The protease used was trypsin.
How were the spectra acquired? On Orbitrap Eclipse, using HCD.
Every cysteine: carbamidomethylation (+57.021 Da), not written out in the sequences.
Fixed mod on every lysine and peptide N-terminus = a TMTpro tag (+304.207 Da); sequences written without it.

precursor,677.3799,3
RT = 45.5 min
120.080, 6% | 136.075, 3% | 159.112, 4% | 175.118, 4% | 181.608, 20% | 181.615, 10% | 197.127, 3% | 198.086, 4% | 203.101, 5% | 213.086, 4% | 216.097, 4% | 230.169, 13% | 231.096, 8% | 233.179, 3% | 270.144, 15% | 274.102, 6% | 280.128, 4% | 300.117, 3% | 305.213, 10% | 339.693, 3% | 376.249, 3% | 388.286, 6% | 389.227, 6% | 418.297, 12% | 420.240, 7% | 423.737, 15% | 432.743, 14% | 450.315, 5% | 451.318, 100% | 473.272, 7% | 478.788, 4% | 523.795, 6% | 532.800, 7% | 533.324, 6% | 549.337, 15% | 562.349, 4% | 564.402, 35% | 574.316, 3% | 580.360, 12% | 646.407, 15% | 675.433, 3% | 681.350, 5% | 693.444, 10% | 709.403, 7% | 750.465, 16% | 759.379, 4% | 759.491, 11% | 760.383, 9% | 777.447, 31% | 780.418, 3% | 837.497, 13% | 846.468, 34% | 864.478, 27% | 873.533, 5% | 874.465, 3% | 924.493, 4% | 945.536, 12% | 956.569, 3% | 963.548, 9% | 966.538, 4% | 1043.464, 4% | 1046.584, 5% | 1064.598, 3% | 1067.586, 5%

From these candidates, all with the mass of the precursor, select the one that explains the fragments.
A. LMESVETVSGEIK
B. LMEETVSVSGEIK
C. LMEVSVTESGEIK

Option C, LMEVSVTESGEIK. Series b and y, matched ions: 8 for A, 7 for B and 13 for C.

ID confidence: 0.99
Interpreted peaks:
mz,ion
451.318,y1
564.402,y2
693.444,y3
750.465,y4
837.497,y5
966.538,y6
1067.586,y7
418.297,b1
549.337,b2
777.447,b4
864.478,b5
963.548,b6
1064.598,b7
675.433,y3-H2O
846.468,b5-H2O
945.536,b6-H2O
1046.584,b7-H2O
203.101,int(TE-CO)
213.086,int(TE-H2O)
231.096,int(TE)
274.102,int(ESG)
305.213,tag ion
Apparently also in the isolation window: DLLLNTMSQEEK [z=3] - b2 533.324, y2 580.360, b3 646.407, y3 709.403, b4 759.491, b5 873.533, y5 924.493